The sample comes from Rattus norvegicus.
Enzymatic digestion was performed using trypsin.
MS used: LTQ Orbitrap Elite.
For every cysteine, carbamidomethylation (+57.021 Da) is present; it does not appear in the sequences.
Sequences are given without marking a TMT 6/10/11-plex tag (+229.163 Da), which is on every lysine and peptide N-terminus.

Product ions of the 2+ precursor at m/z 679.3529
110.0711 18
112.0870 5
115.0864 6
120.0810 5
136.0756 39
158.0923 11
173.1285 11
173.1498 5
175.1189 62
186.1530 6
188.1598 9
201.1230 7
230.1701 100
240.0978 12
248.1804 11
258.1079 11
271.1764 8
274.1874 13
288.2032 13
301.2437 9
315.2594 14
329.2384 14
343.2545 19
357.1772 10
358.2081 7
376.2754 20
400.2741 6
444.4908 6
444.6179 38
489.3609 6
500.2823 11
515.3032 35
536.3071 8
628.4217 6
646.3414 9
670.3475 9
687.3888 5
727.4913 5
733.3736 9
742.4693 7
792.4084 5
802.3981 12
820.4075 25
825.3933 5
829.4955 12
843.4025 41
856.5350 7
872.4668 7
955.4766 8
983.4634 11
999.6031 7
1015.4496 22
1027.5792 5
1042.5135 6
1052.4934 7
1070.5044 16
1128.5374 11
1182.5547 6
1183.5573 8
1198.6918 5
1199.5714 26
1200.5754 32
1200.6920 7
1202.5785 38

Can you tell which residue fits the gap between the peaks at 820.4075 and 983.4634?
Measured gap 163.0559 versus residue mass 163.0633: a match to tyrosine (Y).

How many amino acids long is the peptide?
Residue count: 10.

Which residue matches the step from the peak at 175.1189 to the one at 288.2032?
They sit 113.0843 apart, and that matches leucine or isoleucine (L/I) (residue mass 113.0841).

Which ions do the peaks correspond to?
immonium R-NH3 (112.09) | immonium Y (136.08) | y(1)-NH3 (158.09) | internal SI-CO (173.13) | y(1) (175.12) | internal SI (201.12) | intact tag (230.17) | y(2)-NH3 (271.18) | y(2) (288.20) | a(1) (315.26) | b(1) (343.25) | y(3)-NH3 (358.21) | b(2) (400.27) | b(3) (515.30) | b(4) (646.34) | prec-H2O++ (670.35) | b(5) (733.37) | a(6) (792.41) | b(6)-H2O (802.40) | b(6) (820.41) | y(7)-H2O (825.39) | y(7) (843.40) | a(7) (955.48) | b(7) (983.46) | y(9) (1015.45) | a(8) (1042.51) | b(8)-H2O (1052.49) | b(8) (1070.50)

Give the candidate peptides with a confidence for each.
- LGDMSSYSIR | 0.99

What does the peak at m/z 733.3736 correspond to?
m/z 733.3736 is labelled b(5), which refers to the first 5 residues (LGDMS), charge 1+.